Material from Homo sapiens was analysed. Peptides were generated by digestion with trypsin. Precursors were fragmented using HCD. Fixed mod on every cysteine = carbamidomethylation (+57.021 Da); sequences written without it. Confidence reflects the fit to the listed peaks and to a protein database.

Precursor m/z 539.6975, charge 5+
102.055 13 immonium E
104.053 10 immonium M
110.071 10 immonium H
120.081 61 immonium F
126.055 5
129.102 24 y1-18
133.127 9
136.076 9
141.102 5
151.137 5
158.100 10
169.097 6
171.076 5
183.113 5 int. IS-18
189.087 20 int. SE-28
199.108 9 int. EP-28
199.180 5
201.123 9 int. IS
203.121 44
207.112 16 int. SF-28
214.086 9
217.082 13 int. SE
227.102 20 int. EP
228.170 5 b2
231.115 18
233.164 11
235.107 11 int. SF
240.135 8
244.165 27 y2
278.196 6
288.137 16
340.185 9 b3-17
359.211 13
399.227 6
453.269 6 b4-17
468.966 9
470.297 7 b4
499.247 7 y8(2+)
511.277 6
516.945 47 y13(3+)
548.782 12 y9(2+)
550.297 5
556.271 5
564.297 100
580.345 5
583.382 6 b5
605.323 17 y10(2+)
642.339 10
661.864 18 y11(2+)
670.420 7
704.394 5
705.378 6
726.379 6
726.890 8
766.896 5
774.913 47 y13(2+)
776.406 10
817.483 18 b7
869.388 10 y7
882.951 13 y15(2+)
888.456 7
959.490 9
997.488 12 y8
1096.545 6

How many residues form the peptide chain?
Length: 23 residues.

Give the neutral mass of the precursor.
M = (m/z − 1.00728) × 5 = 2693.451 Da.

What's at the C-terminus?
K, that is, lysine.

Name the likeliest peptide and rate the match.
VKELISFLSEPEILVKENNMHPK, 0.99

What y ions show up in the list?
y2, y7, y8, y9, y10, y11, y13 and y15.

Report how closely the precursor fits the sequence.
m/z calculated: 539.6965. Resulting error: +1.8 ppm.

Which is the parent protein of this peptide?
RAB7A-interacting MON1-CCZ1 complex subunit 1 (RIMOC1, A6NDU8), residues 96 to 118.

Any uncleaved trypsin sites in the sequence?
Yes, 2: after K2 and K16.